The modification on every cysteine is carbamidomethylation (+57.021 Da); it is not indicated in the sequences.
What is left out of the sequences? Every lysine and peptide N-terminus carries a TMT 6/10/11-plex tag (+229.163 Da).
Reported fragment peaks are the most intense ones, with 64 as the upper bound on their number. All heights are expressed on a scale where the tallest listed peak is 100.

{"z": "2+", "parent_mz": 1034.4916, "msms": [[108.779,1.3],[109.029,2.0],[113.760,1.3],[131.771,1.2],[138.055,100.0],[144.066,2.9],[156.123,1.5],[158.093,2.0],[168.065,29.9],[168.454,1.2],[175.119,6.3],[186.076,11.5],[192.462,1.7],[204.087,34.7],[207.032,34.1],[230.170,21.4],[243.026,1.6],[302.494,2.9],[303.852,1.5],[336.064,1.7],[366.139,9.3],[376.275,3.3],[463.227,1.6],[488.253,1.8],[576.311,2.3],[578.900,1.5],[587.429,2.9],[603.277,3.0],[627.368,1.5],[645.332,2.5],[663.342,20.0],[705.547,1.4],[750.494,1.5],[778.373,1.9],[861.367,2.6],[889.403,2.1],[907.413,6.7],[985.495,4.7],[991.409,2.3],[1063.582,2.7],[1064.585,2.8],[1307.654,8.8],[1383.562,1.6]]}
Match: KYES(ph)DEDSLGSSGR
Confidence in the match: fairly confident
Mass error: +5.9 ppm
Cleavages seen: 8 of 13
Taxon: Homo sapiens
Order not shown by the fragments: E3-D5, G10-G13
Assignments: 158.09 -> y1-NH3 | 175.12 -> y1 | 230.17 -> intact tag | 463.23 -> y5 | 576.31 -> y6 | 587.43 -> b1 | 645.33 -> y7-H2O | 663.34 -> y7 | 750.49 -> b2 | 778.37 -> y8 | 889.40 -> y9-H2O | 907.41 -> y9 | 985.50 -> p-H3PO4 2+ | 1063.58 -> b5-H3PO4 | 1064.59 -> b5-H3PO4 isotope | 1307.65 -> b7-H3PO4 | 1383.56 -> y13-H3PO4

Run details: Derived from Homo sapiens. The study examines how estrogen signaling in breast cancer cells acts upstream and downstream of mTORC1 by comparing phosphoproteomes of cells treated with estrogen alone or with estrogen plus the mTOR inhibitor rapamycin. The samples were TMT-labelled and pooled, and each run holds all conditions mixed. Sample details: strain: MCF-7; material: cells; mixed conditions: estrogen; estrogen plus rapamycin. The mass spectrometer was Q Exactive.